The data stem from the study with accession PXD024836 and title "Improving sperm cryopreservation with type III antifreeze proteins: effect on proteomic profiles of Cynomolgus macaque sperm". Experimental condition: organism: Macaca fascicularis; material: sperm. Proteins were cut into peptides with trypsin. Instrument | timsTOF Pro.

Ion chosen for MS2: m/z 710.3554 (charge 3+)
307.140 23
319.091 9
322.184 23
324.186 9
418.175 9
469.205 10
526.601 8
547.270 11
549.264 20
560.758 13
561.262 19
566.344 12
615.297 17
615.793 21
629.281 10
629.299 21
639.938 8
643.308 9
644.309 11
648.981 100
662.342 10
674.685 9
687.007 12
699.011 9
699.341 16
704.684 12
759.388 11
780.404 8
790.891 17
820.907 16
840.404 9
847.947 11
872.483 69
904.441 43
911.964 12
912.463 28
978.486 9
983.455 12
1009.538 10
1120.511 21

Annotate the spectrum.
307.140  y2
322.184  b3
418.175  y3-H2O
549.264  y4
560.758  b9++
629.299  b10++
648.981  y15+++
662.342  y5
704.684  parent-NH3+++
790.891  b13++
840.404  y13++
872.483  y7
904.441  y14++
911.964  b15++
983.455  b8
1009.538  y8
1120.511  b9

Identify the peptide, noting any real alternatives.
ALHQYNQQHHPLLLEC[+57.0215]K [99%]